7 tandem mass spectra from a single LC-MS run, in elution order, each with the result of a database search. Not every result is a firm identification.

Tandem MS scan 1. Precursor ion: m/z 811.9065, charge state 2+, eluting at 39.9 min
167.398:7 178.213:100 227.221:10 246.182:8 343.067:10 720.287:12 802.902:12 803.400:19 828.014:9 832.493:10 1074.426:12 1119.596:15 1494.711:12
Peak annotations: y2 at 246.182; y7 at 832.493; y10 at 1119.596; y13 at 1494.711; b6 at 720.287; prec-H2O++ at 802.902; prec-NH3++ at 803.400
Best match: KMDETDASSAVK[GG]VK, probability 0.90
Precursor mass error: +0.2 ppm; Share of listed intensity explained: 37%; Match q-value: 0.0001; Protein: TAR DNA-binding protein 43 (TARDBP, Q13148)

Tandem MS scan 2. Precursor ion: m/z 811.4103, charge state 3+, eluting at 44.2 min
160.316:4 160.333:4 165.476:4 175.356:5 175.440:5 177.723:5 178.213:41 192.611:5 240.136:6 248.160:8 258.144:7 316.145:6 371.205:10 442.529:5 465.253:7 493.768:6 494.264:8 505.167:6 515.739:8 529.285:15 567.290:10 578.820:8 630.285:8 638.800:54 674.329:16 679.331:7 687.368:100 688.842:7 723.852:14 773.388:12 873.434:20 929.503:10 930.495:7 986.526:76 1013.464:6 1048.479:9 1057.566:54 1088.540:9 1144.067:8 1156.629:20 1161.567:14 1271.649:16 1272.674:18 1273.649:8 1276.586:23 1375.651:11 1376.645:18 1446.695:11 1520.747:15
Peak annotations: y2 at 248.160; y6 at 687.368; y7 at 929.503; y7++ at 465.253; y8 at 986.526; y8++ at 493.768; y9 at 1057.566; y9++ at 529.285; y10 at 1156.629; y10++ at 578.820; y11 at 1271.649; b2 at 258.144; b9 at 1048.479; b10 at 1161.567; b11 at 1276.586; b11++ at 638.800; b12 at 1375.651; b13 at 1446.695; b13++ at 723.852; b15++ at 873.434; y20-NH3++ at 1144.067; b2-H2O at 240.136; b9-H2O++ at 515.739; b11-NH3++ at 630.285; b12-H2O++ at 679.331; int(AGK[GG]) at 371.205; b12 isotope at 1376.645
Best match: KESKEEETSIDVAGK[GG]PNEVTK, probability 0.90
Precursor mass error: +0.5 ppm; Share of listed intensity explained: 73%; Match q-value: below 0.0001; Protein: Monocarboxylate transporter 1 (SLC16A1, P53985)

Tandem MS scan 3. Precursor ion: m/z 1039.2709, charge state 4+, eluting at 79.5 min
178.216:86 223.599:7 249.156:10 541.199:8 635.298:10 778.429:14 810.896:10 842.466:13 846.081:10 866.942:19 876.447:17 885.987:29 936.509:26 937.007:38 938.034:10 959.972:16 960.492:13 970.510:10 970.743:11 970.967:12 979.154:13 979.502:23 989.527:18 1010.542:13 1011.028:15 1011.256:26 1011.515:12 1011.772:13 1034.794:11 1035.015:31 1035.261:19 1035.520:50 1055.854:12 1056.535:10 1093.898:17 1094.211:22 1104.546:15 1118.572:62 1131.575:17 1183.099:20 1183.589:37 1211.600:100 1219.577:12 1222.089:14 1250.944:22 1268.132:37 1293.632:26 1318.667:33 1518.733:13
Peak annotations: y15++ at 778.429; y16++ at 842.466; y17++ at 885.987; y18++ at 936.509; y21++ at 1118.572; y22++ at 1183.099; y23++ at 1211.600; y24++ at 1268.132; y25++ at 1318.667; y27+++ at 979.154; y29+++ at 1055.854; b5 at 635.298; b7 at 876.447; b8 at 989.527; b9 at 1104.546; b10 at 1219.577; b12 at 1518.733; b14++ at 866.942; b16++ at 959.972; a2 at 249.156; prec-NH3++++ at 1035.015; y18++ isotope at 937.007; prec-NH3++++ isotope at 1035.261; prec-NH3++++ 2nd isotope at 1035.520
Best match: LYKDDQLLDDGK[GG]TLGEC[Carbamidomethyl]GFTSQTARPQAPATVGLAFR, probability 0.90
Precursor mass error: +0.2 ppm; Share of listed intensity explained: 58%; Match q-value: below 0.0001; Protein: Elongin-B (ELOB, Q15370)

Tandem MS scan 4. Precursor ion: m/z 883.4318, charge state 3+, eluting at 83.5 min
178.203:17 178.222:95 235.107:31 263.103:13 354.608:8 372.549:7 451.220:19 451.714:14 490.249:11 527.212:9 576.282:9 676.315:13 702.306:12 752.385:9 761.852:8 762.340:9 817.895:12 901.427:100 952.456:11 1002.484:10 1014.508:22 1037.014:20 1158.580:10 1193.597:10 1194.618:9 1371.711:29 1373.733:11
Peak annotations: y4 at 490.249; y6 at 676.315; y8 at 901.427; y8++ at 451.220; y9 at 1014.508; y12 at 1371.711; y18++ at 1037.014; y20++ at 1193.597; b2 at 263.103; b4 at 576.282; b13++ at 817.895; a2 at 235.107; int(PQGED) at 527.212
Best match: DFAK[GG]AVFSHC[Carbamidomethyl]PFLLPQGEDVEK, probability 0.90
Precursor mass error: -0.2 ppm; Share of listed intensity explained: 56%; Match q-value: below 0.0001; Protein: m7GpppN-mRNA hydrolase (DCP2, Q8IU60)

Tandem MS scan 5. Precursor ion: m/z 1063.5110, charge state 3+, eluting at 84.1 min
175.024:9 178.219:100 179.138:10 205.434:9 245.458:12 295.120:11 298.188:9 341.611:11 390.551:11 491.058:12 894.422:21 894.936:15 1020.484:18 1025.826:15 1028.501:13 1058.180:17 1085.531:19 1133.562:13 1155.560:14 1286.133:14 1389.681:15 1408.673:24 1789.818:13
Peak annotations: y9 at 1020.484; y10 at 1133.562; y16++ at 894.422; y23++ at 1286.133
Best match: K[GG]MDEYVASLHLPSFDAHLTELTDDQAK, probability 0.60

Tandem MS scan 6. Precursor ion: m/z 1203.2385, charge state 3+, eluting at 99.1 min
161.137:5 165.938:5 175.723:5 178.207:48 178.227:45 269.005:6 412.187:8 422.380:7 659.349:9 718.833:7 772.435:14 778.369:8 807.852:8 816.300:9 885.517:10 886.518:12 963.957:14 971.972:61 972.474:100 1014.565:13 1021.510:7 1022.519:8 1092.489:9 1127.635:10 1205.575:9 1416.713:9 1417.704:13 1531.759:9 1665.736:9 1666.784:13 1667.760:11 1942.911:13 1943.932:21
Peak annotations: y5 at 659.349; y6 at 772.435; y7 at 885.517; y8 at 1014.565; y9 at 1127.635; y12 at 1416.713; y13 at 1531.759; y17 at 1942.911; y17++ at 971.972; y18++ at 1021.510; b9 at 1092.489; b10 at 1205.575; b14 at 1665.736; y17++ isotope at 972.474; y12 isotope at 1417.704
Best match: GNTK[GG]VMSEMLTEMVPGQEDSSDLELLQELNR, probability 0.90
Precursor mass error: +2.4 ppm; Share of listed intensity explained: 55%; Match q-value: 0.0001; Protein: TOM1-like protein 2 (TOM1L2, Q6ZVM7)

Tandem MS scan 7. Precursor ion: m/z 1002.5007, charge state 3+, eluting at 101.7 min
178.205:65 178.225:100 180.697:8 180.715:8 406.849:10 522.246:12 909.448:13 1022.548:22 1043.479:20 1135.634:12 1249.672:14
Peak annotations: y7 at 1022.548; y8 at 1135.634; y9 at 1249.672; b9 at 1043.479; b9++ at 522.246
Best match: VHTVEDYQAIVDAEWNILYDK[GG]LEK, probability 0.55; else VHTVEDYQAIVDAEWNILYDKLEK[GG], probability 0.05
Localization is not certain.

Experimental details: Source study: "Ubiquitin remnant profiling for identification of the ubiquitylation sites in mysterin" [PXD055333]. The specimen is from Homo sapiens. Conditions of this sample: strain: HEK293T; material: cells; genotype: mysterin RING finger mutant (H4014N) overexpression; extract: K-ε-GG ubiquitin remnant peptide enrichment. Peptides were generated by digestion with trypsin. Which instrument and fragmentation? Orbitrap Fusion Lumos and HCD.